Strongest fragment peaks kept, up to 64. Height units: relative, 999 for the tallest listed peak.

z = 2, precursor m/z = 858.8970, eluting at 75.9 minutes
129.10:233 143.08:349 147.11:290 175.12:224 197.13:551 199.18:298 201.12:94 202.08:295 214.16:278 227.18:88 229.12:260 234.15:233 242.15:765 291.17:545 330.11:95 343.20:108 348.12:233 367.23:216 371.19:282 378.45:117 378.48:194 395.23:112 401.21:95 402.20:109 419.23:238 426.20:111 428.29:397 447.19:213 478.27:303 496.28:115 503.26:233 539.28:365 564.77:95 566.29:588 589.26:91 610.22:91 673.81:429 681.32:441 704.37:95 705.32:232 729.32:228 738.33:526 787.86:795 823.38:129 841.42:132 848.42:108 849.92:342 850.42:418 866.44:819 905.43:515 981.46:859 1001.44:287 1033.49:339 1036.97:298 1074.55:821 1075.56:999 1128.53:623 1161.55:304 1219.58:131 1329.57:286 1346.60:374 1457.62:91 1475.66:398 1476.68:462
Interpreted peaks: 129.10 y1-H2O | 143.08 b2 | 147.11 y1 | 201.12 int. VE-CO | 214.16 a3 | 229.12 int. VE | 234.15 y2 | 242.15 b3 | 291.17 y3 | 330.11 int. EW[Dioxidation]-H2O | 343.20 a4 | 348.12 int. EW[Dioxidation] | 371.19 b4 | 401.21 y4-H2O | 402.20 y4-NH3 | 419.23 y4 | 447.19 int. VEW[Dioxidation] | 564.77 y10(2+) | 566.29 y5 | 589.26 b5 | 610.22 int. EW[Dioxidation]FD | 673.81 y11(2+) | 681.32 y6 | 729.32 y12-H2O(2+) | 738.33 y12(2+) | 787.86 y13(2+) | 823.38 y14(2+) | 848.42 y8-H2O | 866.44 y8 | 981.46 y9 | 1128.53 y10 | 1329.57 y11-NH3 | 1346.60 y11 | 1457.62 y12-H2O | 1475.66 y12
Shortlist:
1. AAVEW[Dioxidation]FDGKDFQGSK - probable
Modifications: dioxidation on W5
Formula: C77H109N19O26
Bond coverage: 13 of 14
From protein: RNA-binding protein EWS (EWSR1, Q01844)
Location: 425-439
Neutral mass: 1715.779 Da

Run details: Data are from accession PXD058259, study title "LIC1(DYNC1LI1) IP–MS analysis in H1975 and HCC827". Sample: Homo sapiens. The sample: strain: NCI-H1975; material: cell lysate immunoprecipitate; extract: anti-V5 immunoprecipitation, in-gel digest. The digest was prepared with trypsin. Peptides were fragmented with HCD.